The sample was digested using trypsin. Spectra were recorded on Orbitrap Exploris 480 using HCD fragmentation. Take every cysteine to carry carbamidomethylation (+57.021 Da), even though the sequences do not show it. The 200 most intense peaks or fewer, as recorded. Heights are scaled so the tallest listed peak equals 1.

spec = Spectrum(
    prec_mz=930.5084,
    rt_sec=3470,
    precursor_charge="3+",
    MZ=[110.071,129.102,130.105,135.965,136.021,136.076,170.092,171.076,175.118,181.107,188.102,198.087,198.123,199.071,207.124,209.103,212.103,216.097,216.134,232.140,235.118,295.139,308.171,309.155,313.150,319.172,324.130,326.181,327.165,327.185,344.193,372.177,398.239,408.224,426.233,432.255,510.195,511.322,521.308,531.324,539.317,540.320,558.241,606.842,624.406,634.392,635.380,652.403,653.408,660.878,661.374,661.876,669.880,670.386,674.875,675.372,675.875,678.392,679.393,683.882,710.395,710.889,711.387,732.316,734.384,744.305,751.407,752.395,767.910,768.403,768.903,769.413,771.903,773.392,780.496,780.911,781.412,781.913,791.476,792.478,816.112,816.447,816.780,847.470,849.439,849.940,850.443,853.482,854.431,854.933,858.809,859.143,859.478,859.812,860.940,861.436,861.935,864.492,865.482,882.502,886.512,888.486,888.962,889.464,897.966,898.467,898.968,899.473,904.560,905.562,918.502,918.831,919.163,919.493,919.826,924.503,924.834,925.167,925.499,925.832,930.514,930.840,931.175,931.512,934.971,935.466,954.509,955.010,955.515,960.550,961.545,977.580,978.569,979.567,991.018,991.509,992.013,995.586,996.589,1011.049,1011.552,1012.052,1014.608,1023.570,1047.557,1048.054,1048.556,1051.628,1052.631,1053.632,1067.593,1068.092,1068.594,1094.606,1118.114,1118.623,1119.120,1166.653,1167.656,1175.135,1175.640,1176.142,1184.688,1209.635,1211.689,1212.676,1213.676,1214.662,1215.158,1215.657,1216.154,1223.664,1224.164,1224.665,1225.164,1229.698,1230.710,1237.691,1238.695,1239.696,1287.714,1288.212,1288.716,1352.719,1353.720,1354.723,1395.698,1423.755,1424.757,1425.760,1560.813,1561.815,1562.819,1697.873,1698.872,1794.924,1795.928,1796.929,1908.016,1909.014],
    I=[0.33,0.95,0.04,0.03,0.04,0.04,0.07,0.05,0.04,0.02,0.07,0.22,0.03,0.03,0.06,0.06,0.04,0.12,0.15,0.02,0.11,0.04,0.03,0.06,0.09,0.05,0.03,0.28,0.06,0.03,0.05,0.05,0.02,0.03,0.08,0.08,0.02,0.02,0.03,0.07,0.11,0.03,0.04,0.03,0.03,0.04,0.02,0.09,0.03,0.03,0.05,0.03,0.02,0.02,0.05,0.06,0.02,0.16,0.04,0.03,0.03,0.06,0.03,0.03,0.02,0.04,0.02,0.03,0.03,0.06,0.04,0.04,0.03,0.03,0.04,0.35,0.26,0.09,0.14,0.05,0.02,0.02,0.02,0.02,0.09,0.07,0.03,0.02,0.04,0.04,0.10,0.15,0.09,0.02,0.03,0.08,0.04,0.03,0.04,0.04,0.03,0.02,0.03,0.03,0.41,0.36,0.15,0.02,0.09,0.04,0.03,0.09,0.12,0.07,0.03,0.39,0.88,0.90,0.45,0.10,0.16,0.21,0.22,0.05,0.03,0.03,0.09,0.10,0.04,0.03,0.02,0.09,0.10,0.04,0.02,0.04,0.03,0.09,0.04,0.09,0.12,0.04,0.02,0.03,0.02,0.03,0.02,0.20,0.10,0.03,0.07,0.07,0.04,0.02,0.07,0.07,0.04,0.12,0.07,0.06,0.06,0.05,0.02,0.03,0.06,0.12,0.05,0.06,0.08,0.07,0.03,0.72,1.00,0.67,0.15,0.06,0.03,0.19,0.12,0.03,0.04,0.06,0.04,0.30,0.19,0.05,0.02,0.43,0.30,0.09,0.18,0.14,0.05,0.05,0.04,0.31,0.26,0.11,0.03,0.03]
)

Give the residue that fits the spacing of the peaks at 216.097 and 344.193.
For a gap of 128.096, the match is lysine (K), with residue mass 128.095.

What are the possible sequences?
QSKPNTILLPHHADADFLLFVLSGR (99%)

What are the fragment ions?
1224.16 -> y22++ isotope; 925.17 -> precursor-NH3+++ isotope; 924.83 -> precursor-NH3+++; 1223.66 -> y22++; 1224.67 -> y22++ 2nd isotope; 925.50 -> precursor-NH3+++ 2nd isotope; 1423.76 -> y13; 897.97 -> y16++; 924.50 -> precursor-H2O+++; 898.47 -> y16++ isotope; 780.91 -> y14++; 110.07 -> imm H; 1794.92 -> y16; 1352.72 -> y12; 1424.76 -> y13 isotope; 326.18 -> b3-H2O; 1795.93 -> y16 isotope; 781.41 -> y14++ isotope; 198.09 -> b2-H2O; 1051.63 -> y9; 1237.69 -> y11; 1353.72 -> y12 isotope; 1560.81 -> y14; 678.39 -> y6; 1225.16 -> y22++ 3rd isotope; 898.97 -> y16++ 2nd isotope; 859.14 -> y23+++ isotope; 216.13 -> SK internal; 791.48 -> y7; 1561.82 -> y14 isotope; 1212.68 -> b11-NH3; 1166.65 -> y10; 216.10 -> b2; 1011.55 -> y18++ isotope; 1238.70 -> y11 isotope; 539.32 -> PNTIL internal; 235.12 -> PH internal; 1796.93 -> y16 2nd isotope; 978.57 -> b9-NH3; 858.81 -> y23+++; 1052.63 -> y9 isotope; 955.01 -> y17++ isotope; 925.83 -> precursor-NH3+++ 3rd isotope; 859.48 -> y23+++ 2nd isotope; 313.15 -> PNT internal; 954.51 -> y17++; 1011.05 -> y18++; 904.56 -> y8; 781.91 -> y14++ 2nd isotope; 995.59 -> b9; 977.58 -> b9-H2O; 652.40 -> PNTILL internal; 1425.76 -> y13 2nd isotope; 849.44 -> y15++; 426.23 -> PNTI internal; 432.26 -> y4; 1215.16 -> y22-H2O++ isotope; 861.44 -> b16-NH3++; 1068.09 -> y19++ isotope; 531.32 -> y5; 1215.66 -> y22-H2O++ 2nd isotope; 1118.11 -> y20++; 1067.59 -> y19++; 849.94 -> y15++ isotope; 1167.66 -> y10 isotope; 188.10 -> a2; 1118.62 -> y20++ isotope; 209.10 -> HA internal; 768.40 -> b14-NH3++; 1214.66 -> y22-H2O++; 1288.21 -> y23++ isotope; 1211.69 -> b11-H2O; 675.37 -> b12-NH3++; 207.12 -> PH-CO internal; 1175.64 -> y21++ isotope; 1175.14 -> y21++; 1229.70 -> b11; 327.17 -> b3-NH3; 710.89 -> b13-NH3++; 1213.68 -> b11-NH3 isotope; 1562.82 -> y14 2nd isotope; 319.17 -> y3; 792.48 -> y7 isotope; 1354.72 -> y12 2nd isotope; 1697.87 -> y15; 1176.14 -> y21++ 2nd isotope; 372.18 -> PHH internal; 344.19 -> b3; 674.88 -> b12-H2O++; 1012.05 -> y18++ 2nd isotope; 979.57 -> b9-NH3 isotope; 1698.87 -> y15 isotope; 865.48 -> b8-NH3; 1068.59 -> y19++ 2nd isotope; 1119.12 -> y20++ 2nd isotope; 679.39 -> y6 isotope; 212.10 -> PN internal; 996.59 -> b9 isotope; 1287.71 -> y23++; 955.52 -> y17++ 2nd isotope; 905.56 -> y8 isotope; 295.14 -> PNT-H2O internal; 991.51 -> b18-NH3++; 1288.72 -> y23++ 2nd isotope; 175.12 -> y1; 861.94 -> b16-NH3++ isotope; 768.90 -> b14-NH3++ isotope; 558.24 -> PHHAD internal; 882.50 -> b8; 889.46 -> y16-H2O++ isotope; 888.96 -> y16-H2O++; 198.12 -> SK-H2O internal; 540.32 -> PNTIL internal isotope; 606.84 -> b11-NH3++; 1239.70 -> y11 2nd isotope; 864.49 -> b8-H2O; 992.01 -> b18-NH3++ isotope; 683.88 -> b12++; 934.97 -> b17-NH3++; 771.90 -> y14-H2O++; 1216.15 -> y22-H2O++ 3rd isotope; 767.91 -> b14-H2O++; 1230.71 -> b11 isotope; 860.94 -> b16-H2O++; 199.07 -> b2-NH3; 711.39 -> b13-NH3++ isotope; 752.40 -> b7-NH3; 850.44 -> y15++ 2nd isotope; 653.41 -> PNTILL internal isotope; 1053.63 -> y9 2nd isotope; 710.40 -> b13-H2O++; 935.47 -> b17-NH3++ isotope; 521.31 -> FLLF internal; 327.19 -> b3-H2O isotope; 1909.01 -> y17 isotope; 324.13 -> HAD internal; 1908.02 -> y17; 1048.05 -> b19-H2O++ isotope; 675.88 -> b12-NH3++ isotope; 751.41 -> b7-H2O; 1048.56 -> b19-H2O++ 2nd isotope; 232.14 -> y2; 899.47 -> y16++ 3rd isotope; 816.45 -> y22+++ isotope; 991.02 -> b18-H2O++; 181.11 -> HA-CO internal; 859.81 -> y23+++ 3rd isotope; 816.78 -> y22+++ 2nd isotope; 816.11 -> y22+++; 1047.56 -> b19-H2O++